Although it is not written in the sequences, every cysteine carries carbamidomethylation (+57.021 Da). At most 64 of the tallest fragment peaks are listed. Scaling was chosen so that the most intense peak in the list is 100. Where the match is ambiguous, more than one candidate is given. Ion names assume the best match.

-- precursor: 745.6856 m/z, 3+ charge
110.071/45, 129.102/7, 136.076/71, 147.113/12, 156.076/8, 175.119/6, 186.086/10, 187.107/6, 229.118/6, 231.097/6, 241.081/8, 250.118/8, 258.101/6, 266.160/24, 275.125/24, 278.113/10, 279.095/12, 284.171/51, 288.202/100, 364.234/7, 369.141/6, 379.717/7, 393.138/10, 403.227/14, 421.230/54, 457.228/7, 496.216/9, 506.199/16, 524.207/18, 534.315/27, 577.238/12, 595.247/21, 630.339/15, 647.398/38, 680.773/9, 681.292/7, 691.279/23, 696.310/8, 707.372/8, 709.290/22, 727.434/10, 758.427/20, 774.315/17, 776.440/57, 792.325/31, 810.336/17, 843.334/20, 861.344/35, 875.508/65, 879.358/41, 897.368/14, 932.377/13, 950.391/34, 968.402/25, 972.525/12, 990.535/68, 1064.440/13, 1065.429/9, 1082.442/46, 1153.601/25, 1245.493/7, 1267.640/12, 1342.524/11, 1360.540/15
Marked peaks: [(147.11, "y1"), (284.17, "y2"), (421.23, "y3"), (534.32, "y4"), (647.40, "y5"), (776.44, "y6"), (875.51, "y7"), (990.54, "y8"), (1153.60, "y9"), (1267.64, "y10"), (524.21, "b4"), (595.25, "b5"), (709.29, "b6"), (810.34, "b7"), (897.37, "b8"), (968.40, "b9"), (1082.44, "b10"), (1360.54, "b12"), (680.77, "b12 2+"), (129.10, "y1-H2O"), (266.16, "y2-H2O"), (758.43, "y6-H2O"), (379.72, "y6-H2O 2+"), (972.53, "y8-H2O"), (241.08, "b2-H2O"), (369.14, "b3-H2O"), (506.20, "b4-H2O"), (577.24, "b5-H2O"), (691.28, "b6-H2O"), (792.33, "b7-H2O"), (879.36, "b8-H2O"), (950.39, "b9-H2O"), (1064.44, "b10-H2O"), (1065.43, "b10-NH3"), (1342.52, "b12-H2O"), (231.10, "a2"), (496.22, "a4"), (681.29, "a6"), (186.09, "int AN"), (229.12, "int VE"), (250.12, "int NY-CO"), (275.13, "int HH"), (278.11, "int NY"), (279.10, "int YD"), (364.23, "int LLH"), (393.14, "int NYD"), (457.23, "int DVEL"), (110.07, "imm. H"), (136.08, "imm. Y")]
Match: EEQHANTSANYDVELLHHK
Confidence: 99%
Modifications: none; Calculated mass: 2234.0352 Da; Mass error: -0.1 ppm; Matched intensity: 80%; Bond coverage: 15 of 18; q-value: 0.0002

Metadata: Enzyme: trypsin. Spectra from Orbitrap Fusion Lumos.